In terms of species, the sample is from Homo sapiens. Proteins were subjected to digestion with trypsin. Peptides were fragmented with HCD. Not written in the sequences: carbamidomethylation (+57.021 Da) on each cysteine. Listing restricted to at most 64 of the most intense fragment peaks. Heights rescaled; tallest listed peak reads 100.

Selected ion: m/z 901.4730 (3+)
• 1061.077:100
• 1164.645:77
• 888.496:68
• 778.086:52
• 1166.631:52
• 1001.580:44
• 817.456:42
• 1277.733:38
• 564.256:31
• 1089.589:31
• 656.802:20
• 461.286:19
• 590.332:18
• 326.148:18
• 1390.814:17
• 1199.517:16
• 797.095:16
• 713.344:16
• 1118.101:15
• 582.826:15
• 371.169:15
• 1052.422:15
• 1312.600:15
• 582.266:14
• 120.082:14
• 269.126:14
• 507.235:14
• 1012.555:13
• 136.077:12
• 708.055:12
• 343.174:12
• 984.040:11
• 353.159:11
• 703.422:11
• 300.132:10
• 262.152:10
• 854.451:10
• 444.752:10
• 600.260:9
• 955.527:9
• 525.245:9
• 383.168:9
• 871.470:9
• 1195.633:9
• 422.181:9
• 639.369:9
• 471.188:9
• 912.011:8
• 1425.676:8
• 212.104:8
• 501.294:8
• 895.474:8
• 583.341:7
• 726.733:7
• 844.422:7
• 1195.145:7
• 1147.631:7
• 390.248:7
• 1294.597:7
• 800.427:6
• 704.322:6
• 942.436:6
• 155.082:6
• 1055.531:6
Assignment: AAGGGGPGGPGGSGDFLLIYLANLEAKSR
Reliability: 99%
PTMs: none
Chemical formula: C119H188N34O38
Calculated monoisotopic mass: 2701.3824 Da
Mass error: +5.5 ppm
Intensity explained: 77%
Backbone bonds with an ion: 20 of 28
Protein: E3 ubiquitin-protein ligase CBL-C (CBLC, Q9ULV8)
Precursor neutral mass: 2701.397 Da
Stretches of unproven order: A1-G5, G14-F16, N23-L24, S28-R29
Peak labels:
  120.082 imm F
  136.077 imm Y
  155.082 int(GP)
  212.104 int(GGP)
  262.152 y2
  269.126 int(GGGP)
  343.174 a6
  353.159 b6-H2O
  371.169 b6
  390.248 y3
  444.752 y8²⁺
  461.286 y4
  471.188 int(PGGSGD)
  501.294 y9²⁺
  507.235 b8-H2O
  525.245 b8
  564.256 b9-H2O
  582.266 b9
  582.826 y10²⁺
  590.332 y5
  639.369 y11²⁺
  800.427 y7-NH3
  817.456 y7
  871.470 y8-NH3
  888.496 y8
  895.474 prec-H2O³⁺
  912.011 y16²⁺
  955.527 y17²⁺
  984.040 y18²⁺
  1001.580 y9
  1012.555 y19²⁺
  1061.077 y20²⁺
  1089.589 y21²⁺
  1118.101 y22²⁺
  1164.645 y10
  1166.631 y23²⁺
  1195.145 y24²⁺
  1199.517 b16
  1277.733 y11
  1294.597 b17-H2O
  1312.600 b17
  1390.814 y12
  1425.676 b18